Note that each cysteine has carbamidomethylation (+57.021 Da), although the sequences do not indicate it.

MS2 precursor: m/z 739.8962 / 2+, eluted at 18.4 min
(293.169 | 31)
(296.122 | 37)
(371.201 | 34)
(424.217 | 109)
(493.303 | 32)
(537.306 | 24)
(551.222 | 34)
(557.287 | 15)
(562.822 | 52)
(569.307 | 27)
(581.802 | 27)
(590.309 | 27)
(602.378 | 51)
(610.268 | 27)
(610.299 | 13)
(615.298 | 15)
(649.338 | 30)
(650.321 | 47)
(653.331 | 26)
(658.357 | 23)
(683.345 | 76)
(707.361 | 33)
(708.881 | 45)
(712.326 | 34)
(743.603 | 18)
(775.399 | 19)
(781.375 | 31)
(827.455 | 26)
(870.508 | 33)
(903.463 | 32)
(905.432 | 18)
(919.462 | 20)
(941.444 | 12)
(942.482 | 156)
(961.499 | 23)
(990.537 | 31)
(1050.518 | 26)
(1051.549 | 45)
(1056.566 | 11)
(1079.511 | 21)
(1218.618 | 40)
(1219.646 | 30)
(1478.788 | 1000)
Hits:
1) IVESLREDIYGGK: 99%
Mass error: +0.1 ppm | Matched intensity: 21% | Bonds covered: 7 of 12 | Precursor neutral mass: 1477.778 Da
Annotated peaks:
(293.169 | 31) <n/a>
(296.122 | 37) <n/a>
(371.201 | 34) <n/a>
(424.217 | 109) <y4>
(493.303 | 32) <n/a>
(537.306 | 24) <y5>
(551.222 | 34) <n/a>
(557.287 | 15) <n/a>
(562.822 | 52) <n/a>
(569.307 | 27) <y10(2+)>
(581.802 | 27) <n/a>
(590.309 | 27) <n/a>
(602.378 | 51) <n/a>
(610.268 | 27) <n/a>
(610.299 | 13) <n/a>
(615.298 | 15) <n/a>
(649.338 | 30) <n/a>
(650.321 | 47) <n/a>
(653.331 | 26) <n/a>
(658.357 | 23) <n/a>
(683.345 | 76) <y12(2+)>
(707.361 | 33) <n/a>
(708.881 | 45) <n/a>
(712.326 | 34) <n/a>
(743.603 | 18) <n/a>
(775.399 | 19) <n/a>
(781.375 | 31) <y7>
(827.455 | 26) <b7>
(870.508 | 33) <n/a>
(903.463 | 32) <n/a>
(905.432 | 18) <n/a>
(919.462 | 20) <y8-H2O>
(941.444 | 12) <n/a>
(942.482 | 156) <b8>
(961.499 | 23) <n/a>
(990.537 | 31) <n/a>
(1050.518 | 26) <n/a>
(1051.549 | 45) <n/a>
(1056.566 | 11) <n/a>
(1079.511 | 21) <n/a>
(1218.618 | 40) <b10>
(1219.646 | 30) <n/a>
(1478.788 | 1000) <n/a>

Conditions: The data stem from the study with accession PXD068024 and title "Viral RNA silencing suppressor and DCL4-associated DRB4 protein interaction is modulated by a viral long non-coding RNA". Sample organism: Nicotiana benthamiana. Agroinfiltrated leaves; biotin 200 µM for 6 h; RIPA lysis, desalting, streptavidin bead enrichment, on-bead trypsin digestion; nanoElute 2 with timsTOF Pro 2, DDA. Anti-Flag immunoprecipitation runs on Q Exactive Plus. Recorded for this sample: material: leaf; treatment: TurboID-EYFP-p14 (bait); extract: streptavidin enrichment of biotinylated proteins; dose: 200 µM biotin; time: 40 h post-infiltration plus 6 h biotin; method: timsTOF Pro 2, DDA. The peptides come from proteins digested with trypsin.